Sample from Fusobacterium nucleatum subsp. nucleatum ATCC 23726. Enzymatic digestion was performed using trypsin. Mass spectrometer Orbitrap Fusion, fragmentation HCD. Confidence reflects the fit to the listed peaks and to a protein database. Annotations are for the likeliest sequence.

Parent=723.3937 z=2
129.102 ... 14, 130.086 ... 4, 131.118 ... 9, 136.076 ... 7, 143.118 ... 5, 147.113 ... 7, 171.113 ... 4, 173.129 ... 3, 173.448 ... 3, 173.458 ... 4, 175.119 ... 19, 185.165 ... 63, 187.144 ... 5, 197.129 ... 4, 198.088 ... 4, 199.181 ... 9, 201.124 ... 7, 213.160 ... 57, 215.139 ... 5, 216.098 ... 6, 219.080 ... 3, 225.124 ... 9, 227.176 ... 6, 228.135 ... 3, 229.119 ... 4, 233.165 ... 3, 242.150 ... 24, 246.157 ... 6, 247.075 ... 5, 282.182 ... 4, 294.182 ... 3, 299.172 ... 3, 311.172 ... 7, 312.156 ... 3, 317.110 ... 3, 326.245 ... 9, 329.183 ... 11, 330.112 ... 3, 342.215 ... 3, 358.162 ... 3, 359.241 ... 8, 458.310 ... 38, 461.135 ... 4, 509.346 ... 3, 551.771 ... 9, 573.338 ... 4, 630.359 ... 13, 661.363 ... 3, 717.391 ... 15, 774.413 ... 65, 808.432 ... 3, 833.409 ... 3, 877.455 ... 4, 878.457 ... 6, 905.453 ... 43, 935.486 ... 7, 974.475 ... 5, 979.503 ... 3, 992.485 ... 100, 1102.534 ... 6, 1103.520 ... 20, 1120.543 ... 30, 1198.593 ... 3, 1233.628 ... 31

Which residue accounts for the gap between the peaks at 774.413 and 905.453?
They sit 131.040 apart, and that matches methionine (M) (residue mass 131.040).

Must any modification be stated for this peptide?
No, none to report.

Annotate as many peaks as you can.
175.119 -> y1 +R | 246.157 -> y2 +A | 359.241 -> y3 +L | 458.310 -> y4 +V | 573.338 -> y5 +D | 630.359 -> y6 +G | 717.391 -> y7 +S | 774.413 -> y8 +G | 905.453 -> y9 +M | 992.485 -> y10 +S | 1120.543 -> y11 +Q | 1233.628 -> y12 +L | 213.160 -> b2 +VI | 326.245 -> b3 +L | 342.215 -> y3-NH3 | 974.475 -> y10-H2O | 1102.534 -> y11-H2O | 1103.520 -> y11-NH3 | 551.771 -> y11-H2O++ | 185.165 -> a2 | 198.088 -> int QS-H2O | 199.181 -> int IL-CO | 216.098 -> int QS | 219.080 -> int SM | 227.176 -> int IL | 242.150 -> int LQ | 311.172 -> int LQS-H2O | 317.110 -> int GSGD | 329.183 -> int LQS

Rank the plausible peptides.
VILQSMGSGDVLAR
How sure: high

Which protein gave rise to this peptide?
ABC transporter, solute-binding protein (HMPREF0397_0709, D5RBX4), residues 66 to 79.

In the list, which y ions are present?
y1, y2, y3, y4, y5, y6, y7, y8, y9, y10, y11 and y12.